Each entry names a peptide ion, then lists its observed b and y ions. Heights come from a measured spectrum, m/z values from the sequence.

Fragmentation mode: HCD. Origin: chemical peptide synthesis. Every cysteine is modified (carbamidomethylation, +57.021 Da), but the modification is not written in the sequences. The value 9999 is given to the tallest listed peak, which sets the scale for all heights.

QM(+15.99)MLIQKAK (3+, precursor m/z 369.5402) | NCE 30
147.113 ... 4853 (y1)
218.150 ... 5497 (y2)
276.101 ... 2724 (b2)
294.197 ... 2202 (y5++)
346.245 ... 6430 (y3)
350.739 ... 2058 (y6++)
407.142 ... 3664 (b3)
416.260 ... 2822 (y7++)
474.303 ... 9999 (y4)
489.777 ... 298 (y8++)
520.226 ... 2223 (b4)
587.388 ... 9184 (y5)
633.310 ... 262 (b5)
700.472 ... 3574 (y6)

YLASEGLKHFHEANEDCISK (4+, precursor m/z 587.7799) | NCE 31
234.145 ... 849 (y2)
277.155 ... 1463 (b2)
507.260 ... 541 (y4)
533.263 ... 304 (b14+++)
595.618 ... 568 (y15+++)
601.759 ... 541 (y10++)
622.286 ... 458 (y5)
638.632 ... 423 (y16+++)
667.643 ... 1786 (y17+++)
667.964 ... 1756 (b17+++)
691.322 ... 9999 (y18+++)
729.016 ... 2929 (y19+++)
743.823 ... 727 (y12++)
751.329 ... 304 (y6)
807.870 ... 493 (y13++)
864.412 ... 300 (y14++)
865.372 ... 610 (y7)
892.923 ... 697 (y15++)
936.409 ... 782 (y8)
957.444 ... 290 (y16++)
1000.960 ... 454 (y17++)
1065.452 ... 566 (y9)

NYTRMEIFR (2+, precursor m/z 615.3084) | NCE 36
175.119 ... 9999 (y1)
278.114 ... 1966 (b2)
322.187 ... 1774 (y2)
379.161 ... 576 (b3)
398.176 ... 341 (b6++)
426.231 ... 549 (y6++)
435.271 ... 3733 (y3)
476.755 ... 1090 (y7++)
535.262 ... 1496 (b4)
558.287 ... 950 (y8++)
564.314 ... 2463 (y4)
666.303 ... 592 (b5)
695.354 ... 5864 (y5)
795.345 ... 8559 (b6)
908.429 ... 4099 (b7)
952.503 ... 160 (y7)
1055.498 ... 2206 (b8)

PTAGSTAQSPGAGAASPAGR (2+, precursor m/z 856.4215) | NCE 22
232.140 ... 493 (y2)
270.145 ... 781 (b3)
327.166 ... 435 (b4)
400.230 ... 3213 (y4)
414.198 ... 1000 (b5)
487.262 ... 2120 (y5)
515.246 ... 665 (b6)
558.299 ... 1044 (y6)
586.283 ... 2016 (b7)
686.358 ... 1532 (y8)
714.342 ... 3794 (b8)
757.371 ... 2861 (y18++)
801.374 ... 5571 (b9)
814.417 ... 436 (y10)
911.469 ... 9999 (y11)
998.501 ... 5668 (y12)
1126.560 ... 2439 (y13)
1154.544 ... 1244 (b14)
1197.597 ... 2003 (y14)
1225.581 ... 924 (b15)
1298.645 ... 1271 (y15)
1312.613 ... 1709 (b16)
1442.698 ... 737 (y17)

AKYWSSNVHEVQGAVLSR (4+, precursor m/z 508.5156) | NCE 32
175.119 ... 1570 (y1)
188.121 ... 475 (y3++)
200.139 ... 1555 (b2)
237.655 ... 404 (y4++)
262.151 ... 3720 (y2)
363.203 ... 1000 (b3)
375.235 ... 9999 (y3)
474.303 ... 6664 (y4)
537.262 ... 712 (b9++)
545.341 ... 772 (y5)
548.299 ... 147 (y10++)
549.282 ... 527 (b4)
601.783 ... 2876 (b10++)
636.314 ... 171 (b5)
651.317 ... 1881 (b11++)
698.371 ... 176 (y13++)
715.347 ... 1024 (b12++)
743.857 ... 3171 (b13++)
779.376 ... 1333 (b14++)
837.389 ... 140 (b7)
936.457 ... 413 (b8)
1073.516 ... 130 (b9)

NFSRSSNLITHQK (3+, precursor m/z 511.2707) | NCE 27
147.113 ... 1482 (y1)
262.119 ... 1034 (b2)
275.171 ... 963 (y2)
313.685 ... 1142 (y5++)
370.227 ... 362 (y6++)
397.183 ... 683 (b7++)
412.230 ... 1311 (y3)
453.725 ... 1391 (b8++)
513.278 ... 8691 (y4)
514.280 ... 2325 (y9++)
626.362 ... 5981 (y5)
635.847 ... 9999 (y11++)
679.316 ... 1333 (b6)
693.350 ... 629 (b12++)
709.381 ... 2878 (y12++)
739.446 ... 762 (y6)
793.359 ... 3476 (b7)
906.443 ... 2744 (b8)

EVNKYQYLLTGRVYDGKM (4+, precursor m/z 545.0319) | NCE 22
150.058 ... 1605 (y1)
229.118 ... 451 (b2)
335.175 ... 485 (y3)
380.534 ... 583 (y10+++)
418.229 ... 412 (y11+++)
463.224 ... 1415 (b7++)
463.232 ... 1415 (y8++)
472.583 ... 573 (y12+++)
513.755 ... 4785 (y9++)
569.624 ... 283 (y14+++)
570.298 ... 9999 (y10++)
612.322 ... 438 (y15+++)
626.832 ... 3537 (b10++)
626.840 ... 3537 (y11++)
650.336 ... 2900 (y16+++)
683.359 ... 271 (y17+++)
708.371 ... 2549 (y12++)
762.378 ... 303 (b6)
925.441 ... 229 (b7)
925.456 ... 229 (y8)

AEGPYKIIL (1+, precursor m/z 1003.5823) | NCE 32
258.108 ... 624 (b3)
355.161 ... 455 (b4)
486.365 ... 1132 (y4)
518.225 ... 2292 (b5)
646.320 ... 3213 (b6)
759.404 ... 9999 (b7)
803.503 ... 667 (y7)
872.488 ... 4609 (b8)

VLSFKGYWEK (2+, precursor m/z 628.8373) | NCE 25
147.113 ... 1969 (y1)
213.160 ... 4516 (b2)
276.155 ... 911 (y2)
300.192 ... 1359 (b3)
405.711 ... 155 (y6++)
447.260 ... 266 (b4)
462.235 ... 588 (y3)
479.245 ... 439 (y7++)
491.263 ... 56 (b8++)
522.761 ... 9999 (y8++)
555.785 ... 105 (b9++)
575.355 ... 444 (b5)
579.303 ... 5766 (y9++)
625.298 ... 413 (y4)
632.377 ... 253 (b6)
682.320 ... 3352 (y5)
795.440 ... 525 (b7)
810.414 ... 1719 (y6)
957.483 ... 1437 (y7)
981.519 ... 735 (b8)
1044.515 ... 7275 (y8)
1110.562 ... 1291 (b9)
1157.599 ... 400 (y9)

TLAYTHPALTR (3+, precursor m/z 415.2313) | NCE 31
175.119 ... 2005 (y1)
215.139 ... 2091 (b2)
279.174 ... 616 (y5++)
347.703 ... 2363 (y6++)
398.227 ... 1231 (y7++)
460.288 ... 645 (y4)
479.759 ... 1153 (y8++)
515.277 ... 4672 (y9++)
557.341 ... 9999 (y5)
571.819 ... 415 (y10++)
694.399 ... 1306 (y6)
795.447 ... 1036 (y7)